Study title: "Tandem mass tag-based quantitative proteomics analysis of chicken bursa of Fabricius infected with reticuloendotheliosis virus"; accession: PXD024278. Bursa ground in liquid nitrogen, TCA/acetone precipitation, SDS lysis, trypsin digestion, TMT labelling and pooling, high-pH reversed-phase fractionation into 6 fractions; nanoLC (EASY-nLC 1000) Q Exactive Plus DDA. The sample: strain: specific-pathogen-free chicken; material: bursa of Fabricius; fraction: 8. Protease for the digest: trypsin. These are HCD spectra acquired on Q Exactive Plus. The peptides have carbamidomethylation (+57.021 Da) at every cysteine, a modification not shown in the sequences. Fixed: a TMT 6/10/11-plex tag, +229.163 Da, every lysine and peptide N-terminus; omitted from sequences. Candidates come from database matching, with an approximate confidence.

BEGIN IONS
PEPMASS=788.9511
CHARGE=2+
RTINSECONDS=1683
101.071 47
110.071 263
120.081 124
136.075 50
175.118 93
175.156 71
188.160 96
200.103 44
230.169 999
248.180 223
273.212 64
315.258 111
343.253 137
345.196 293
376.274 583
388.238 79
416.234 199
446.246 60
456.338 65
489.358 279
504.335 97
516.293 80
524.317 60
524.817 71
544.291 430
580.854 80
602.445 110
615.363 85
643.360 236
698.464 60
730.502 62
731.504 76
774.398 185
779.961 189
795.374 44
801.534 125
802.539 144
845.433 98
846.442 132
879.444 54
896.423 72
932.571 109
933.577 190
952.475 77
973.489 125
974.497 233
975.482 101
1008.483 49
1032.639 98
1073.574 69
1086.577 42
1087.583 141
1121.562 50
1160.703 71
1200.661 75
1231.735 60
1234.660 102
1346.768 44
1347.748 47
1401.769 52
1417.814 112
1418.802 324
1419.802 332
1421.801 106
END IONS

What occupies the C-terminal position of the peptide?
Lysine, i.e. K.

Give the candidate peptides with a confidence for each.
ILIEMEDQK (secure, 98%)

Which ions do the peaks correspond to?
376.274 (y1) | 504.335 (y2) | 879.444 (y5) | 1008.483 (y6) | 1121.562 (y7) | 1234.660 (y8) | 343.253 (b1) | 456.338 (b2) | 698.464 (b4) | 1073.574 (b7) | 315.258 (a1) | 779.961 (precursor-H2O^2) | 101.071 (Q immonium) | 230.169 (intact tag)
Probably co-isolated: DAQVMAQILK (2+, m/z 787.97): 416.234 (b2) | 489.358 (y2) | 544.291 (b3) | 602.445 (y3) | 643.360 (b4) | 730.502 (y4) | 774.398 (b5) | 801.534 (y5) | 845.433 (b6) | 1086.577 (b8)